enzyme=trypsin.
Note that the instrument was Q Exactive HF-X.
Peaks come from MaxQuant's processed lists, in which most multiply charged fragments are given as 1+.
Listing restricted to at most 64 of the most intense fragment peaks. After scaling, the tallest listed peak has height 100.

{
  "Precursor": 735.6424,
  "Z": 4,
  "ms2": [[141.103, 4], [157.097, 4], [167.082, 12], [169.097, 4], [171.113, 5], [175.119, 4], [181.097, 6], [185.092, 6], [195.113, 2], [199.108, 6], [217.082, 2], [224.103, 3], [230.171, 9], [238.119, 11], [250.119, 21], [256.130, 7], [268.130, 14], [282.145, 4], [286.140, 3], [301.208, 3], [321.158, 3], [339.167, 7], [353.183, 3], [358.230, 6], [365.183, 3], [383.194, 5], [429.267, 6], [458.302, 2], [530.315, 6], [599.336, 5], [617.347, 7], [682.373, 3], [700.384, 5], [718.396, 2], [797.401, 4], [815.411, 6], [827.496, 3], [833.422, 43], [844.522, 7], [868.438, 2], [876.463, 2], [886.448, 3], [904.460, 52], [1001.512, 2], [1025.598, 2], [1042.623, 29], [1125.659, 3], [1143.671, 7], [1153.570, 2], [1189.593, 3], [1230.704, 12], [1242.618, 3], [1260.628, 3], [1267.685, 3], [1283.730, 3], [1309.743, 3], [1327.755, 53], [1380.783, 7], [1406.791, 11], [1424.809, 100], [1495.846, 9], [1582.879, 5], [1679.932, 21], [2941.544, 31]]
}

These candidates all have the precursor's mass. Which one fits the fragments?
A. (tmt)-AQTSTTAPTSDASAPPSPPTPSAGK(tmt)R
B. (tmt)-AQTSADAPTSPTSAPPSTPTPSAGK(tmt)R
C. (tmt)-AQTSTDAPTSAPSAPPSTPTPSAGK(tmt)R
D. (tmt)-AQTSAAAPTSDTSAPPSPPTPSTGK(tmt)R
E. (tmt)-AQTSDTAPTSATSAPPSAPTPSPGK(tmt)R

(tmt)-AQTSTDAPTSAPSAPPSTPTPSAGK(tmt)R (C). Count the b and y ions that match: 8 for A, 13 for B, 20 for C, 5 for D and 11 for E.

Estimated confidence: 99%
Interpreted peaks:
141.103 AP-CO internal
157.097 PS-CO internal
167.082 PS-H2O internal
169.097 AP internal
171.113 PT-CO internal
175.119 y1
181.097 PT-H2O internal
185.092 PS internal
195.113 PP internal
199.108 PT internal
217.082 TD internal
230.171 cleaved tag
238.119 SAP-H2O internal
256.130 SAP internal
268.130 PTS-H2O internal
282.145 PPS internal
286.140 PTS internal
301.208 b1
353.183 PSAP internal
383.194 PPST internal
429.267 b2
530.315 b3
599.336 b4-H2O
617.347 b4
700.384 b5-H2O
718.396 b5
815.411 b6-H2O
827.496 y6-NH3
833.422 b6
844.522 y6
876.463 a7
886.448 b7-H2O
904.460 b7
1001.512 b8
1025.598 y8-NH3
1042.623 y8
1125.659 y9-H2O
1143.671 y9
1189.593 b10
1230.704 y10
1242.618 b11-H2O
1260.628 b11
1309.743 y11-H2O
1327.755 y11
1406.791 y12-H2O
1424.809 y12
1495.846 y13
1582.879 y14
1679.932 y15